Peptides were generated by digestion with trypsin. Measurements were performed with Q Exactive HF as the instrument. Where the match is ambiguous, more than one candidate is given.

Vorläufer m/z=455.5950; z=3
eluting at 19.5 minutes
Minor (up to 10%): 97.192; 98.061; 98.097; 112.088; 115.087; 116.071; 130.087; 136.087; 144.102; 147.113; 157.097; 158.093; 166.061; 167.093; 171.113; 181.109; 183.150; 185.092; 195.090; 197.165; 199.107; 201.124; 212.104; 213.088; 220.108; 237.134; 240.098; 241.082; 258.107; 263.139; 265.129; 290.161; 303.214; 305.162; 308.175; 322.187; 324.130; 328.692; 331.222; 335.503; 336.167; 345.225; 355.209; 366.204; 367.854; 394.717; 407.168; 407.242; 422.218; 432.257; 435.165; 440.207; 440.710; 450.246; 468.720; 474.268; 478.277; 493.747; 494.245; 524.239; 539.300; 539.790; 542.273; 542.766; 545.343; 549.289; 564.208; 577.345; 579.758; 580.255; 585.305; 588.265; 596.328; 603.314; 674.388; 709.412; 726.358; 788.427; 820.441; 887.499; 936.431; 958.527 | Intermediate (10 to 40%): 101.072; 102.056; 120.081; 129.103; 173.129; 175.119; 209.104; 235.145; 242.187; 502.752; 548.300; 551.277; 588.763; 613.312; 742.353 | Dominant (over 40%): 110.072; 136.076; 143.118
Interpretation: (+57.02)-LVHAVNEIEKR
Reliability: favoured, 80%
Next best: none of these - outside chance, 20%
Neutral mass: 1363.763 Da
Annotated peaks: y1 +R 175.119; y2 +K 303.214; y3 +E 432.257; y4 +I 545.343; y5 +E 674.388; y6 +N 788.427; y6++ 394.717; y7 +V 887.499; y8 +A 958.527; y9++ +H 548.300; b1 +(+57.02)-L 171.113; b3 +VH 407.242; b4 +A 478.277; b5 +V 577.345; b7 +NE 820.441; y1-NH3 158.093; y5-H2O++ 328.692; y9-H2O++ 539.300; y9-NH3++ 539.790; a1 143.118; a2 242.187; internal VHA 308.175; internal HAVN 422.218; E immonium 102.056; H immonium 110.072; R-NH3 immonium 112.088